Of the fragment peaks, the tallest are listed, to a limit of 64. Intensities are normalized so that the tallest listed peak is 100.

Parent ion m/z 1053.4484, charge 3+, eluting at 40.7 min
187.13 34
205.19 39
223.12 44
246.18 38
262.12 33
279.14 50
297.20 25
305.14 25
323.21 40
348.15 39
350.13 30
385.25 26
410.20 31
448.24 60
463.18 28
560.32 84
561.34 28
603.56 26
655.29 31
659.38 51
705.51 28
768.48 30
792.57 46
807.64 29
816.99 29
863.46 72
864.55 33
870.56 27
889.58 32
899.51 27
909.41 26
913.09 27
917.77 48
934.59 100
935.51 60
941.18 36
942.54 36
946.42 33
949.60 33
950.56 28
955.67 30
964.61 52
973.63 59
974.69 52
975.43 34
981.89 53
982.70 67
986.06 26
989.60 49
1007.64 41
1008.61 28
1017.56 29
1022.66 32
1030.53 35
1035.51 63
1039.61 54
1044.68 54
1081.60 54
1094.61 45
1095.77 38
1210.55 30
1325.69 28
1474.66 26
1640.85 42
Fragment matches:
y2 262.12
y4 448.24
y7 705.51
y8 792.57
y9 863.46
y10 934.59
y11 1081.60
y12 1210.55
y13 1325.69
y19(2+) 1017.56
b2 187.13
b6 655.29
b7 768.48
b13 1474.66
b16(2+) 917.77
b18(2+) 1039.61
b18-H2O(2+) 1030.53
y9 M+1 864.55
y10 M+1 935.51
Proposed peptide: DADESHLKDNGYEEDDDEFAASSAVSVDK
Certainty: 99%
Could also be: none close
Calculated mass: 3157.3120 Da | Mass error: +3.6 ppm | Intensity explained: 32% | Cleavages seen: 14 of 28 | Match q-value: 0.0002

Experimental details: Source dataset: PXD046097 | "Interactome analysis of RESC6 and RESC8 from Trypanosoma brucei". The sample material stems from Trypanosoma brucei. Sample details: strain: procyclic form 29-13; material: mitochondrial extract; extract: streptavidin pulldown of biotinylated proteins; genotype: RESC6-TurboID, RESC14 RNAi. The protease here was trypsin. Note that the data were acquired on Orbitrap Fusion Lumos with HCD fragmentation. Fragment m/z values are accurate only to about 0.5.